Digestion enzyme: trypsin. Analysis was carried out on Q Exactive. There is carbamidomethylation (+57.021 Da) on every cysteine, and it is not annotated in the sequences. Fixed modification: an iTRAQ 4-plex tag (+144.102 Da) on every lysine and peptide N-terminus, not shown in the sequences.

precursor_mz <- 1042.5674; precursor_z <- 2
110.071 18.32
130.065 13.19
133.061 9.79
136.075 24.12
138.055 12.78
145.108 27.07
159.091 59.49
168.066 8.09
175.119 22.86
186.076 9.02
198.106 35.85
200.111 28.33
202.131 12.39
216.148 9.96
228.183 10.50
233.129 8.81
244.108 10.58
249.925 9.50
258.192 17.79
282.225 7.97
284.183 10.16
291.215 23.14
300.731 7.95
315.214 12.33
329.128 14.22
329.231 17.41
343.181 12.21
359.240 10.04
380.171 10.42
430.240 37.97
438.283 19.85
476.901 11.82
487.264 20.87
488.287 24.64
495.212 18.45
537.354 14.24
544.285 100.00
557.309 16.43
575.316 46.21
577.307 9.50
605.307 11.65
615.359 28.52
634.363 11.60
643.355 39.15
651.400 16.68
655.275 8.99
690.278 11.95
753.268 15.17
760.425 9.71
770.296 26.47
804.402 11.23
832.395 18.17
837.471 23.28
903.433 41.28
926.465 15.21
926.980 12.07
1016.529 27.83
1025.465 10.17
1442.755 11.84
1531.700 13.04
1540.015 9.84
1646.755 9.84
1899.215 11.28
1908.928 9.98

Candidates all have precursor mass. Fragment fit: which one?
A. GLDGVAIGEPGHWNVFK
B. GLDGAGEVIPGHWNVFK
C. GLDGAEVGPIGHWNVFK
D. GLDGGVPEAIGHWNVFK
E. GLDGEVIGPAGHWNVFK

Pick D, GLDGGVPEAIGHWNVFK. Matched b and y ions stand at 9 for A, 9 for B, 9 for C, 11 for D and 9 for E.

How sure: probable
Fragment assignments: 291.22: y1 | 438.28: y2 | 537.35: y3 | 651.40: y4 | 837.47: y5 | 202.13: b1 | 315.21: b2 | 430.24: b3 | 487.26: b4 | 544.29: b5 | 643.36: b6 | 634.36: y4-NH3 | 615.36: a6 | 495.21: int(GHWN) | 605.31: int(PEAIGH) | 110.07: Imm-H | 159.09: Imm-W | 145.11: whole tag